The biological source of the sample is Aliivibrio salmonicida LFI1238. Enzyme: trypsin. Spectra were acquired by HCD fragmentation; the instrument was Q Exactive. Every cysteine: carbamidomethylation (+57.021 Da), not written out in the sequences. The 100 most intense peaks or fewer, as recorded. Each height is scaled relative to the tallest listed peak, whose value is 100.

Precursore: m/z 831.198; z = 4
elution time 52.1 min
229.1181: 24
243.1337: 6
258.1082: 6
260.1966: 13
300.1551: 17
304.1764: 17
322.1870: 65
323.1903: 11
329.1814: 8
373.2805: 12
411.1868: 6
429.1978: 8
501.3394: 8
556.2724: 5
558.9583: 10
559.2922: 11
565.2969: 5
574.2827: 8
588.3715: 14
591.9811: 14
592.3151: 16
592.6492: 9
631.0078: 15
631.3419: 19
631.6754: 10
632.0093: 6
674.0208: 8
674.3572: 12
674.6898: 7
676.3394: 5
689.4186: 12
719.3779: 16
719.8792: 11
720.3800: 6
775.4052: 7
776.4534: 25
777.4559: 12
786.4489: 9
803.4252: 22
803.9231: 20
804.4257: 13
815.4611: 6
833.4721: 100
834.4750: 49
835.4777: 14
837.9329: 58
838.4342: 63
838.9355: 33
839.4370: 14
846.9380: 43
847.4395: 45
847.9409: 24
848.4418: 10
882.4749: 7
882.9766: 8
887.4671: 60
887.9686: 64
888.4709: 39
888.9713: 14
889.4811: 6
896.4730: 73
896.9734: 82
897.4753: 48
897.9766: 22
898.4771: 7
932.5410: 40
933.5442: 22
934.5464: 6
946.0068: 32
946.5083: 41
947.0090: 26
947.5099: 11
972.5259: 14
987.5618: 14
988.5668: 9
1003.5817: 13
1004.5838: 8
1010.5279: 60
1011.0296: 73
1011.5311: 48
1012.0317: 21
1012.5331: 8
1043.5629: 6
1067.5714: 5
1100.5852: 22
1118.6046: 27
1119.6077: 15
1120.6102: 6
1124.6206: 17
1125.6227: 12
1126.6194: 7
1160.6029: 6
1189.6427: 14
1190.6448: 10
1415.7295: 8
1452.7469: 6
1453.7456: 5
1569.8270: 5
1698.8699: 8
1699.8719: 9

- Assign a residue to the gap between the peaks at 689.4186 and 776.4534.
  gap=87.0348; residue=serine (S); residue mass=87.0320

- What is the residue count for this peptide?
  Residue count: 33.

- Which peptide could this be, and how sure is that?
  ALHPDAAVLVHPESPASVVELADAVGSTSQLIK
Confidence: 0.99

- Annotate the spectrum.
  internal VE (229.1181), internal EL (243.1337), internal DAA (258.1082), y2+ (260.1966), internal LAD (300.1551), b3-H2O+ (304.1764), b3+ (322.1870), b3+ isotope (323.1903), internal SQL (329.1814), y3+ (373.2805), internal PESP (411.1868), internal ELAD (429.1978), y4+ (501.3394), y5+ (588.3715), b19+++ (631.0078), b19+++ isotope (631.3419), b19+++ 2nd isotope (631.6754), b19+++ 3rd isotope (632.0093), b20+++ (674.0208), b20+++ isotope (674.3572), b20+++ 2nd isotope (674.6898), b7+ (676.3394), y6+ (689.4186), b14++ (719.3779), b14++ isotope (719.8792), b14++ 2nd isotope (720.3800), b8+ (775.4052), y7+ (776.4534), y7+ isotope (777.4559), b16++ (803.4252), b16++ isotope (803.9231), b16++ 2nd isotope (804.4257), y16++ (815.4611), y8+ (833.4721), y8+ isotope (834.4750), y8+ 2nd isotope (835.4777), b17-H2O++ (837.9329), b17-H2O++ isotope (838.4342), b17-H2O++ 2nd isotope (838.9355), b17-H2O++ 3rd isotope (839.4370), b17++ (846.9380), b17++ isotope (847.4395), b17++ 2nd isotope (847.9409), b17++ 3rd isotope (848.4418), b18-H2O++ (887.4671), b18-H2O++ isotope (887.9686), b18-H2O++ 2nd isotope (888.4709), b18-H2O++ 3rd isotope (888.9713), b18++ (896.4730), b18++ isotope (896.9734), b18++ 2nd isotope (897.4753), b18++ 3rd isotope (897.9766), y9+ (932.5410), y9+ isotope (933.5442), y9+ 2nd isotope (934.5464), b19++ (946.0068), b19++ isotope (946.5083), b19++ 2nd isotope (947.0090), b19++ 3rd isotope (947.5099), b10+ (987.5618), b10+ isotope (988.5668), y10+ (1003.5817), y10+ isotope (1004.5838), b20++ (1010.5279), b20++ isotope (1011.0296), b20++ 2nd isotope (1011.5311), b20++ 3rd isotope (1012.0317), y11-H2O+ (1100.5852), y11+ (1118.6046), y11+ isotope (1119.6077), y11+ 2nd isotope (1120.6102), b11+ (1124.6206), b11+ isotope (1125.6227), b11+ 2nd isotope (1126.6194), y12+ (1189.6427), y12+ isotope (1190.6448)

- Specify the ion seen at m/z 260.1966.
  That peak, m/z 260.1966, is y2+: the last 2 residues (IK), charge 1+.

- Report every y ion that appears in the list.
  y2, y3, y4, y5, y6, y7, y8, y9, y10, y11, y12 and y16.

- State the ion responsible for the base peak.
  The identity of the m/z 833.4721 peak is y8+: the last 8 residues (GSTSQLIK), charge 1+.

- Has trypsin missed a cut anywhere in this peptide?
  Zero missed sites.